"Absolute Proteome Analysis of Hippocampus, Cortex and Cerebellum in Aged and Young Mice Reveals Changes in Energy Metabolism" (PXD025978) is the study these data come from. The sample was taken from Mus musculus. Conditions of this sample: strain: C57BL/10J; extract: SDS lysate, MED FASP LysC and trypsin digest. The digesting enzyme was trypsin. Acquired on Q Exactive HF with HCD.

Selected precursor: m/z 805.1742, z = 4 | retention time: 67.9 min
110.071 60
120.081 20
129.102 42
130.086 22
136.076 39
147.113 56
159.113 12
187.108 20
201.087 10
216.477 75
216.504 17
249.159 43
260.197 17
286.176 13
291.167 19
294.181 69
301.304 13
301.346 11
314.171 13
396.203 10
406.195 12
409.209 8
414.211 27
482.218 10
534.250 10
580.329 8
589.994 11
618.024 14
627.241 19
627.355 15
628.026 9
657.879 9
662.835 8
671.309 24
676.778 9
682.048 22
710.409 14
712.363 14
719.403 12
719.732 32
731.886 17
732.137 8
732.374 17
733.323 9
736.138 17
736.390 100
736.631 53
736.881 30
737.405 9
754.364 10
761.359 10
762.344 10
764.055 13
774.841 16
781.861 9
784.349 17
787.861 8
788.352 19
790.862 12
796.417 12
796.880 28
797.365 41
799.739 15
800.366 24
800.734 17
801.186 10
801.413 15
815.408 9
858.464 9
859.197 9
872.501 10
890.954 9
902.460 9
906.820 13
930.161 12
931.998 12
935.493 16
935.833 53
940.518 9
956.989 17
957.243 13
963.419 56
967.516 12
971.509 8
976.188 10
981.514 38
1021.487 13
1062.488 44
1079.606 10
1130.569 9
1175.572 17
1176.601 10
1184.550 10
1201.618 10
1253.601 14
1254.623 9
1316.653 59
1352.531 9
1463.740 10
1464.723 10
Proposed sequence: YLHSLNIVHRDIKPENLLVYEHQDGSK
Confidence: 90%
Mods: none; Mass error: -0.1 ppm; Intensity explained: 30%; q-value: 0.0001; Taxon: Mus musculus; Measured neutral mass: 3216.668 Da
What each peak is:
147.113	y1 +K
291.167	y3 +GS
406.195	y4 +D
534.250	y5 +Q
671.309	y6 +H
800.366	y7 +E
963.419	y8 +Y
482.218	y8^2+
1062.488	y9 +V
1175.572	y10 +L
935.493	y16^2+
736.138	y25^4+
414.211	b3 +YLH
940.518	b8
719.403	b18^3+
129.102	y1-H2O
130.086	y1-NH3
1130.569	y19-H2O^2+
396.203	b3-H2O
956.989	b16-NH3^2+
249.159	a2
110.071	imm H
136.076	imm Y